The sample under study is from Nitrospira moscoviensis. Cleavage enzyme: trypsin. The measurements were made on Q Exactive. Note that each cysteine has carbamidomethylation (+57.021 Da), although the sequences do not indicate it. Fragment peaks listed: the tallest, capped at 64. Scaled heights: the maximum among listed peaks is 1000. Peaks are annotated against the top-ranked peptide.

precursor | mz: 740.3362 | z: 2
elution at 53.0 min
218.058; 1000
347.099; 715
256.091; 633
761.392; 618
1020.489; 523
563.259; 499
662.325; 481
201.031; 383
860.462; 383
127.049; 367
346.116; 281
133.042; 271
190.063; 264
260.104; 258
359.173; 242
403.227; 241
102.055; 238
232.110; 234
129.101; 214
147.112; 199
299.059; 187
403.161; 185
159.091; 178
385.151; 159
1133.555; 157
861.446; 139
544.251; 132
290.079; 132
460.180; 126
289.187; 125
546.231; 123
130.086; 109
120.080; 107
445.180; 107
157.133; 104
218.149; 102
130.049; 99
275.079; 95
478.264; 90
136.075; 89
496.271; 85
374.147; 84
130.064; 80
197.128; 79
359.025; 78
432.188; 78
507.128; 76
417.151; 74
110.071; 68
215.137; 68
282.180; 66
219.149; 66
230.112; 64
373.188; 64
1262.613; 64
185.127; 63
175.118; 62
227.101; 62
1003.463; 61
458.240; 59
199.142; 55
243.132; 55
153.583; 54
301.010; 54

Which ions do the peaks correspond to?
147.11 [y1 +K], 218.15 [y2 +A], 289.19 [y3 +A], 403.23 [y4 +N], 563.26 [y5 +C], 662.33 [y6 +V], 761.39 [y7 +V], 860.46 [y8 +V], 1020.49 [y9 +C], 1262.61 [y11 +EL], 218.06 [b2 +GC], 347.10 [b3 +E], 460.18 [b4 +L], 129.10 [y1-H2O], 130.09 [y1-NH3], 546.23 [y5-NH3], 1003.46 [y9-NH3], 190.06 [a2], 432.19 [a4], 199.14 [VV internal], 215.14 [EL-CO internal], 232.11 [CV-CO internal], 243.13 [EL internal], 260.10 [CV internal], 275.08 [CN internal], 290.08 [CE internal], 346.12 [CNA internal], 359.17 [CVV internal], 373.19 [LCV internal], 374.15 [VCN internal], 385.15 [CEL-H2O internal], 403.16 [CEL internal], 417.15 [CNAA internal], 445.18 [VCNA internal], 458.24 [CVVV internal], 102.06 [imm(E)], 133.04 [imm(C(cam))]

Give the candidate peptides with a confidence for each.
GCELCVVVCNAAK [confident, 99%]

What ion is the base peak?
The identity of the m/z 218.058 peak is b2: the first 2 residues (GC), charge 1+.

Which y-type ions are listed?
y1, y2, y3, y4, y5, y6, y7, y8, y9 and y11.

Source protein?
Pyruvate:ferredoxin oxidoreductase epsilon subunit (porE, A0A0K2G8E5), residues 49 to 61.